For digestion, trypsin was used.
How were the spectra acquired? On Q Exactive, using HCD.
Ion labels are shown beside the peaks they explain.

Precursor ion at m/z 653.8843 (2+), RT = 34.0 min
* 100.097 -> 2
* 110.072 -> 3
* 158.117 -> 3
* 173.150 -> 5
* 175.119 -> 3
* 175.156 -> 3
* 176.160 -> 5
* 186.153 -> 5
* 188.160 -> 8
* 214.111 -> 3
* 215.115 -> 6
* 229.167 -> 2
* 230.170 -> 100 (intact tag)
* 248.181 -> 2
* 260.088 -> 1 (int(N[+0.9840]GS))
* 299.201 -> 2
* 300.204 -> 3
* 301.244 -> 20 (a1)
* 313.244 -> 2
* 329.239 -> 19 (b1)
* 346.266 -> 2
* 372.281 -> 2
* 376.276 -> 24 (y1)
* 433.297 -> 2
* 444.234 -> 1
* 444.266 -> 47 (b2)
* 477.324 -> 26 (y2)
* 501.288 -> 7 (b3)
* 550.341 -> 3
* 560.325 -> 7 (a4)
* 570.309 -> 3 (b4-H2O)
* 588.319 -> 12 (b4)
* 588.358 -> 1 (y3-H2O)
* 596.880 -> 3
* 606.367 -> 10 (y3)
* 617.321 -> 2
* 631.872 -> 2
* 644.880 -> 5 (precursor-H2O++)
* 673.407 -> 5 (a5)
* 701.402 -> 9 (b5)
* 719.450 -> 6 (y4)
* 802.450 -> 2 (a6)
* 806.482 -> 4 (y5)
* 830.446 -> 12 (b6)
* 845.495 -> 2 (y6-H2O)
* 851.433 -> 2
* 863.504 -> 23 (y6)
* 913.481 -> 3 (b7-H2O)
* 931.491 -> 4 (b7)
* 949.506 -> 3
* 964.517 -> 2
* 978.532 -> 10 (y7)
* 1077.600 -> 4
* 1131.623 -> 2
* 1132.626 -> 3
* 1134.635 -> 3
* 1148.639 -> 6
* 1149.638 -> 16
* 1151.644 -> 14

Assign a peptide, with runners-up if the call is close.
[+229.1629]-VN[+0.9840]GSLETK[+229.1629]
Est. probability: 0.99

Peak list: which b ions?
b1, b2, b3, b4, b5, b6 and b7.

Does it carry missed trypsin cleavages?
Zero missed sites.

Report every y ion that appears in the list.
y1, y2, y3, y4, y5, y6 and y7.